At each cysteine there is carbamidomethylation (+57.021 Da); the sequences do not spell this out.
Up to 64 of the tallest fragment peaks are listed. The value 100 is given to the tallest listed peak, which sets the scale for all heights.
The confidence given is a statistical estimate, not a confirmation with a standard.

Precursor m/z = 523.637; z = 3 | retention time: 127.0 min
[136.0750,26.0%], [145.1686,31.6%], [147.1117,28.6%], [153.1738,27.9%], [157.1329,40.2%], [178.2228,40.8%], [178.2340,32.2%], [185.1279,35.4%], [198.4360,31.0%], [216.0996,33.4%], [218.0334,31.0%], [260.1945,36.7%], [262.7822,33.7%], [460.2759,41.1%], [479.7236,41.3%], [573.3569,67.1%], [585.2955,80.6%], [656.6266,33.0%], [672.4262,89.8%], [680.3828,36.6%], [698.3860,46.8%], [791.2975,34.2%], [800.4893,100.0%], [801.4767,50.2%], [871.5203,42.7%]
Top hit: LASQANIAQVLAELK - confident
Chemical formula: C69H121N19O22 | Theoretical neutral mass: 1567.8934 Da | Share of listed intensity explained: 56% | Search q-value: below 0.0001 | Observed mass: 1567.889 Da
Peak annotations:
147.1117 → y1
157.1329 → a2
185.1279 → b2
260.1945 → y2
460.2759 → y4
573.3569 → y5
585.2955 → b6
672.4262 → y6
698.3860 → b7
800.4893 → y7
871.5203 → y8

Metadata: Organism(s): Homo sapiens. Conditions of this sample: material: retinal pigment epithelium, organelle-enriched fraction; clinical group: no AMD (Minnesota Grading System stage 1). Enzyme used for proteolysis: trypsin. Acquisition instrument: Orbitrap Fusion Lumos.